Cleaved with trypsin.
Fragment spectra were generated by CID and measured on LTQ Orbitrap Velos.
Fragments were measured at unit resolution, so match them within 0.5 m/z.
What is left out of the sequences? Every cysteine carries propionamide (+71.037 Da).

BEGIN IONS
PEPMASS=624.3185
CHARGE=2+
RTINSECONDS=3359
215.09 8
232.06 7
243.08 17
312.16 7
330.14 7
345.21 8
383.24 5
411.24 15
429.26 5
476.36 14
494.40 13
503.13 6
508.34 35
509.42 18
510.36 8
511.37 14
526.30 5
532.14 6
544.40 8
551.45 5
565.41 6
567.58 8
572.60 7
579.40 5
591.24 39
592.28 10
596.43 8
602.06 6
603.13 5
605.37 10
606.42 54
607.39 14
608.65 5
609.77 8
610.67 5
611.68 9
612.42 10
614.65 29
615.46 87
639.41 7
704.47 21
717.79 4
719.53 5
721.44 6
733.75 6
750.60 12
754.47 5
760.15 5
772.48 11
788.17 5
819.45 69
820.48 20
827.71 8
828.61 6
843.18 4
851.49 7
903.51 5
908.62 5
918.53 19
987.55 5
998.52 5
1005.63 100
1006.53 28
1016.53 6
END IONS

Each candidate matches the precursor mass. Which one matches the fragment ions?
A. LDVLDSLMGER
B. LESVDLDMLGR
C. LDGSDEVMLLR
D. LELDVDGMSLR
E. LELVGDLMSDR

Candidate B: LESVDLDMLGR. The number of matched b and y ions is 3 for A, 17 for B, 4 for C, 4 for D and 5 for E.

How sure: 0.99
Assigned peaks: 232.06 y2, 243.08 b2, 312.16 b3-18, 330.14 b3, 345.21 y3, 411.24 b4-18, 429.26 b4, 476.36 y4, 494.40 y9-18(2+), 526.30 b5-18, 544.40 b5, 591.24 y5, 592.28 y5+i, 615.46 prec-18(2+), 639.41 b6-18, 704.47 y6, 754.47 b7-18, 772.48 b7, 819.45 y7, 820.48 y7+i, 903.51 b8, 918.53 y8, 987.55 y9-18, 998.52 b9-18, 1005.63 y9, 1006.53 y9+i, 1016.53 b9